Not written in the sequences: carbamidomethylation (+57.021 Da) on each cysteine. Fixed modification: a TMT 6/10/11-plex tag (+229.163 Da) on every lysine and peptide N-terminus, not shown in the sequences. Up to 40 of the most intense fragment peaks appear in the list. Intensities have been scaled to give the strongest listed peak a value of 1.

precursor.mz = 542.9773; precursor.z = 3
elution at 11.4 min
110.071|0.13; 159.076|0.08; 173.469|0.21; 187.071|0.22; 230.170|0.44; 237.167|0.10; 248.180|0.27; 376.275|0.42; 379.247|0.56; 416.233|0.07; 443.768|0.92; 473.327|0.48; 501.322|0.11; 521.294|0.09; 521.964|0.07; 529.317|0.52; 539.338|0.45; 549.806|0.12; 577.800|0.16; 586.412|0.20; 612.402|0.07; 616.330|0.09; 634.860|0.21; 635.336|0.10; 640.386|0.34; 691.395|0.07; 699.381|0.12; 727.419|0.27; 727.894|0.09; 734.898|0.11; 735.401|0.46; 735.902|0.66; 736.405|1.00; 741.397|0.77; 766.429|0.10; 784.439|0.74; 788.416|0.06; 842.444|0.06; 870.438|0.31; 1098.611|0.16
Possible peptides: {"EGLPDEQRPK": "almost certain"}
Modifications: only the fixed ones
Chemical formula: C65[13C]8H121N17[15N]2O22
Monoisotopic mass: 1625.9143 Da
Share of listed intensity explained: 48%
Bonds covered: 7 of 9
Protein match: Kinase (CTHT_0007120, G0RYL5)
Protein's organism: Chaetomium thermophilum
Stretches of unproven order: P4-D5, Q7-R8
Identified fragments:
y1: 376.275
y2: 473.327
y2 2+: 237.167
y4 2+: 379.247
y5 2+: 443.768
y7: 1098.611
y7 2+: 549.806
y9 2+: 634.860
b2: 416.233
b3: 529.317
b5: 741.397
b6: 870.438
b8 2+: 577.800
y3-NH3: 612.402
a3: 501.322
a6: 842.444
whole tag: 230.170

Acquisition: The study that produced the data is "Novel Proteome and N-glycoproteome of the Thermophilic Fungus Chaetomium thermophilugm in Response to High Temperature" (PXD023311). Derived from Thermochaetoides thermophila. Sample details: strain: CGMCC 3.17990; material: mycelium; medium: CCM medium; time: 3 days growth; temperature: 30, 50 and 55 °C mixed in one TMT set; fraction: 7. Proteolysis: trypsin. Spectra were recorded on Q Exactive Plus using HCD fragmentation.